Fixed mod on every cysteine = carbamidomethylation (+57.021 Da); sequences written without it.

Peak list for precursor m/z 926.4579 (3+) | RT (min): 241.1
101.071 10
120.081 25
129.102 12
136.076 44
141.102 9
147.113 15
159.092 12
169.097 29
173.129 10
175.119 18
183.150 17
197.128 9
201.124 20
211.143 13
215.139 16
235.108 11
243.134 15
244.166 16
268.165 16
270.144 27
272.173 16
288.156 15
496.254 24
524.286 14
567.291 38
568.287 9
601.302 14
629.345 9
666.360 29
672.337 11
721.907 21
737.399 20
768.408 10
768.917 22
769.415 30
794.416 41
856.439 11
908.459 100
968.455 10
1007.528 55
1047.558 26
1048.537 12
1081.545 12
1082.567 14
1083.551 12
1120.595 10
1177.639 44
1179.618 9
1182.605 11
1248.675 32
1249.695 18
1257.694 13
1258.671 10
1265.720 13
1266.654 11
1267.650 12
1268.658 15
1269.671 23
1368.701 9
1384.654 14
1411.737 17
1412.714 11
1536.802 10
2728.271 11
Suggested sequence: STVMSLACTSQSLYAGLVNGAVASYAR (confidence 99%)
Theoretical neutral mass: 2776.3524 Da
Mass error: -0.2 ppm
Bond coverage: 12 of 26
Source protein: Rho guanine nucleotide exchange factor 10 (ARHGEF10, O15013)
Protein positions: 1023-1049
Taxon: Homo sapiens
Residues whose order the peaks leave open: S1-V3, M4-L13, G16-L17, S24-A26
Interpreted peaks: 175.119 is y(1), 496.254 is y(4), 567.291 is y(5), 666.360 is y(6), 737.399 is y(7), 794.416 is y(8), 908.459 is y(9), 1007.528 is y(10), 1177.639 is y(12), 1248.675 is y(13), 1411.737 is y(14), 288.156 is b(3), 270.144 is b(3)-H2O, 601.302 is b(6)-H2O, 672.337 is b(7)-H2O, 173.129 is TV-CO internal, 201.124 is TV internal, 235.108 is YA internal, 101.071 is immonium Q, 136.076 is immonium Y

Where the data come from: The origin of the sample is Homo sapiens. Sample conditions: material: cell line; strain: SKOV3IP1. Peptides were produced with trypsin as the protease. Fragmentation = HCD.